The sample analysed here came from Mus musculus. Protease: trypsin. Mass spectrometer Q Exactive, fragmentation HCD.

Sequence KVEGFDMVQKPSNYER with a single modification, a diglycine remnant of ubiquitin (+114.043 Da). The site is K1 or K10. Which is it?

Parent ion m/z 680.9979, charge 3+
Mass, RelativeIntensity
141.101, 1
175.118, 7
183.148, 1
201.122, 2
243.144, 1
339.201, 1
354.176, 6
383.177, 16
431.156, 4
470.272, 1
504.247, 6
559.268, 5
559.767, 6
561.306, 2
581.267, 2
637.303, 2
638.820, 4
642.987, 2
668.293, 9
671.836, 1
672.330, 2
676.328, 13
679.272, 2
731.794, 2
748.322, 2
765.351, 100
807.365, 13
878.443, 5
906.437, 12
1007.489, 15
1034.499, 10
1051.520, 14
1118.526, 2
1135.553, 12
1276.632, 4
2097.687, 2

Localized to K10: KVEGFDMVQK(+114.04)PSNYER. Evidence: b(6) at 676.328, b(7) at 807.365 and y(7) at 1007.489. Fits K10. Does not fit K1.

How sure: confident, 99%
Labelled peaks:
y(1)	175.118
b(3)-H2O	339.201
y(6)^2	383.177
int VQK(+114.04)	470.272
y(7)^2	504.247
y(8)-H2O^2	559.268
y(8)-NH3^2	559.767
b(5)	561.306
y(4)	581.267
b(10)^2	638.820
y(5)	668.293
b(6)	676.328
y(6)-NH3	748.322
y(6)	765.351
b(7)	807.365
a(8)	878.443
b(8)	906.437
y(7)	1007.489
b(9)	1034.499
y(8)-NH3	1118.526
y(8)	1135.553
b(10)	1276.632